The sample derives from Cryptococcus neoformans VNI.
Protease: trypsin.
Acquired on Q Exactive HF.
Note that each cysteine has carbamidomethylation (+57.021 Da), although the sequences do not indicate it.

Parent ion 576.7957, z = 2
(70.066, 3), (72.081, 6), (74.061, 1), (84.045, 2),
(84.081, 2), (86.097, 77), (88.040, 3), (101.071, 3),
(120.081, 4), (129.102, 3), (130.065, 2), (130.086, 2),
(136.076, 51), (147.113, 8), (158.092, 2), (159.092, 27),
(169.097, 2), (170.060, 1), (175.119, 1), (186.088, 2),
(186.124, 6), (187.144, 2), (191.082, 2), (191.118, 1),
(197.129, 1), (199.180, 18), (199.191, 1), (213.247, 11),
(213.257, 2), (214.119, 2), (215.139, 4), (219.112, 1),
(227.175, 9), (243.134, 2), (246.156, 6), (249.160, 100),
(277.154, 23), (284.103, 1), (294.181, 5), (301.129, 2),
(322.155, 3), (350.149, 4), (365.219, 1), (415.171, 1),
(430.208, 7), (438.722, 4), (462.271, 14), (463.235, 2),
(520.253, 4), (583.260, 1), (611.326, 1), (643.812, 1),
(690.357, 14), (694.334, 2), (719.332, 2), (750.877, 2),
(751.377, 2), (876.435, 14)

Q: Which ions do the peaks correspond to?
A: 70.066 = Imm-P; 84.081 = Imm-K-17; 86.097 = Imm-L/I; 120.081 = Imm-F; 129.102 = y(1)-18; 130.086 = y(1)-17; 136.076 = Imm-Y; 147.113 = y(1); 159.092 = Imm-W; 169.097 = PA internal; 191.118 = AF-28 internal; 219.112 = AF internal; 249.160 = a(2); 277.154 = b(2); 294.181 = y(2); 301.129 = WN internal; 322.155 = YW-28 internal; 350.149 = YW internal; 365.219 = y(3); 415.171 = WNN internal; 430.208 = y(7)-17^2; 438.722 = y(7)^2; 462.271 = y(4); 463.235 = b(3); 520.253 = y(8)^2; 690.357 = y(6); 876.435 = y(7)

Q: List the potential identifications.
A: LYWNNPAFK
Posterior probability: 99%

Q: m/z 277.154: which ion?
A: The signal at m/z 277.154 corresponds to b(2), namely the first 2 residues (LY), charge 1+.